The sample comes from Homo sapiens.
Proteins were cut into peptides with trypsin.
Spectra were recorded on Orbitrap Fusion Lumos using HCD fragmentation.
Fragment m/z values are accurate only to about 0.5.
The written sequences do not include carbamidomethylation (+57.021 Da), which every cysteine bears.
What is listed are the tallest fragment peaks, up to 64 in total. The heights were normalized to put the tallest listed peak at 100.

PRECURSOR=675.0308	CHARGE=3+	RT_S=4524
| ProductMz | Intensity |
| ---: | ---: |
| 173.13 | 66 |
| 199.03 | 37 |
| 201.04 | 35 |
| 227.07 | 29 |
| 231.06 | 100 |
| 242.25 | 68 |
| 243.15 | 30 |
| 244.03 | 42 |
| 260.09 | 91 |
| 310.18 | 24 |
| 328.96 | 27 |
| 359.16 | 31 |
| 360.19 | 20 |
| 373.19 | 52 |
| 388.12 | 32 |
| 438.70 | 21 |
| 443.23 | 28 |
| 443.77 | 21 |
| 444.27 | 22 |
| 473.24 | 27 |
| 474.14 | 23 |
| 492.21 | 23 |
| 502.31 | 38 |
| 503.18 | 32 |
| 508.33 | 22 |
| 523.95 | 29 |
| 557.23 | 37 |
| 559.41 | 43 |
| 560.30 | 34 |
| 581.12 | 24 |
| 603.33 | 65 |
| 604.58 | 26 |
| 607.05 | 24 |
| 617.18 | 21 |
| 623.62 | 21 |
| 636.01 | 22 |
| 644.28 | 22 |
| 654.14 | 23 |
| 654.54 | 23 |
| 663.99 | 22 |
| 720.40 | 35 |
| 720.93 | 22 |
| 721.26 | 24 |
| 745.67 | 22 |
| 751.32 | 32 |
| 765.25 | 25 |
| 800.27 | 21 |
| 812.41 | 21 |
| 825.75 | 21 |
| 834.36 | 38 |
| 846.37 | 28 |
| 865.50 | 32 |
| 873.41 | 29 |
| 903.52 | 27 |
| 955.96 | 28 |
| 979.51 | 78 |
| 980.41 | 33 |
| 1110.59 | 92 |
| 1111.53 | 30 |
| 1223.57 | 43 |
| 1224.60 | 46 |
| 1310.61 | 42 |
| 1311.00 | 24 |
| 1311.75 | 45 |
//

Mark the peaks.
y2 +IK = 260.09, y3 +I = 373.19, y4 +E = 502.31, y5 +T = 603.33, y8 +DNF = 979.51, y9 +M = 1110.59, y10 +I = 1223.57, y11 +S = 1310.61, y14^2 +DIK = 834.36, y16^2 +KD = 955.96, b7 = 800.27, y7-H2O = 846.37, b15-H2O^2 = 873.41, b2 or y2-H2O = 242.25, y8 13C = 980.41, y9 13C = 1111.53

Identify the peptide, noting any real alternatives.
LKDDIKSIMDNFTEIIK - very strong

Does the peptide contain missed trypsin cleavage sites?
Cleavage was missed after K2 and K6, for a total of 2.